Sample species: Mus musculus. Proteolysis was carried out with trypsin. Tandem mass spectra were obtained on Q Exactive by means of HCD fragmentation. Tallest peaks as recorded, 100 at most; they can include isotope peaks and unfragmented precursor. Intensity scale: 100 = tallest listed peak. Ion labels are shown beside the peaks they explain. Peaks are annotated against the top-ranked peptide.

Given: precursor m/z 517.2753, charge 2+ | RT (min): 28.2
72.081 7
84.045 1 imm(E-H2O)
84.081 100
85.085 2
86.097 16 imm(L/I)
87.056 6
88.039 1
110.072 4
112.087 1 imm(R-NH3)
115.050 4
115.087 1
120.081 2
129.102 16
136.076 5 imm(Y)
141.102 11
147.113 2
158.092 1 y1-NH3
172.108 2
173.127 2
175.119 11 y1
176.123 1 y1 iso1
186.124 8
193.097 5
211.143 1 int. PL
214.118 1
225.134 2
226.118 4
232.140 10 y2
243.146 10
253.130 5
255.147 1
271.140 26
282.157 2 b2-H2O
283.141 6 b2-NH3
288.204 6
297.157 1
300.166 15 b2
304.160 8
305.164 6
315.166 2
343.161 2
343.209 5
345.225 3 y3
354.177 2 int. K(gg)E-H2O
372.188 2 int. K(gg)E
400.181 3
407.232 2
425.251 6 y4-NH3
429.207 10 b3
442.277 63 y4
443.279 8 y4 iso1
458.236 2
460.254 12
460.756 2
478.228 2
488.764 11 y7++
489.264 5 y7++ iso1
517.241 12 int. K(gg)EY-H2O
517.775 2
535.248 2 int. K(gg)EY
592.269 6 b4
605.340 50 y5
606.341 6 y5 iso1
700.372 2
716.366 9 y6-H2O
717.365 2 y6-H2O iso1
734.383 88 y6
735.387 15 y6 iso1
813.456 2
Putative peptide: GK(gg)EYPLGR (confidence 99%)
Formula: C45H72N14O14 | Theoretical neutral mass: 1032.5352 Da | Precursor mass error: +0.8 ppm | Matched intensity: 57% | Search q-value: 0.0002 | Observed mass: 1032.536 Da | Stretches of unproven order: none